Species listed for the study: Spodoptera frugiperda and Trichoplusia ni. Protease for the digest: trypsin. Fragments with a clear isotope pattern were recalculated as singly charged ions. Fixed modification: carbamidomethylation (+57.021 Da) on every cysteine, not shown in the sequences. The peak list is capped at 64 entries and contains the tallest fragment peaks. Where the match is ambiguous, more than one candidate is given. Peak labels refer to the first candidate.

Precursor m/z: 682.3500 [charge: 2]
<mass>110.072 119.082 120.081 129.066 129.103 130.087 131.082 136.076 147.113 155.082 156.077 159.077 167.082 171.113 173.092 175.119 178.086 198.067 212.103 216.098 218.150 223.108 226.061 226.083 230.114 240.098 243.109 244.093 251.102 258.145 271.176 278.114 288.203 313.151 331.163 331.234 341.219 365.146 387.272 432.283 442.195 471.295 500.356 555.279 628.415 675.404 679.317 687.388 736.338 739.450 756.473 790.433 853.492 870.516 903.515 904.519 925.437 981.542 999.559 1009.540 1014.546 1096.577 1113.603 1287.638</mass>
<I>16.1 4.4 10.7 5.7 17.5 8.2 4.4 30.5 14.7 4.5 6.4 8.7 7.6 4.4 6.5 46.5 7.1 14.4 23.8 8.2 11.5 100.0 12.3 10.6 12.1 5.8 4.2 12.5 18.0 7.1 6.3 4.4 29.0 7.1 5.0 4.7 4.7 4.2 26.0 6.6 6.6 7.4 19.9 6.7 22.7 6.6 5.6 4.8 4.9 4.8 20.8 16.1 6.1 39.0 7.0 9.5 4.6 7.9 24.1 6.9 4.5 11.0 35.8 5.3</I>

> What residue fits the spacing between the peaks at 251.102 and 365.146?
Observed 114.044, residue mass 114.043, matched to asparagine (N).

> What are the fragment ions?
Imm-Y (136.076), y1 (175.119), internal-NE-CO (216.098), a2 (223.108), internal-NE-H2O (226.083), internal-NQ (243.109), internal-NE (244.093), b2 (251.102), y2-NH3 (271.176), internal-YN (278.114), y2 (288.203), internal-QLV (341.219), b3 (365.146), y3 (387.272), y4 (500.356), y5 (628.415), y6-NH3 (739.450), y6 (756.473), y7-NH3 (853.492), y7 (870.516), y8-H2O (981.542), y8 (999.559), y9-NH3 (1096.577), y9 (1113.603)

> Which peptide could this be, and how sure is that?
SYNENQQLVIR
Conf.: confident

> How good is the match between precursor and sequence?
By calculation the m/z is 682.3519, which means an error of -2.7 ppm.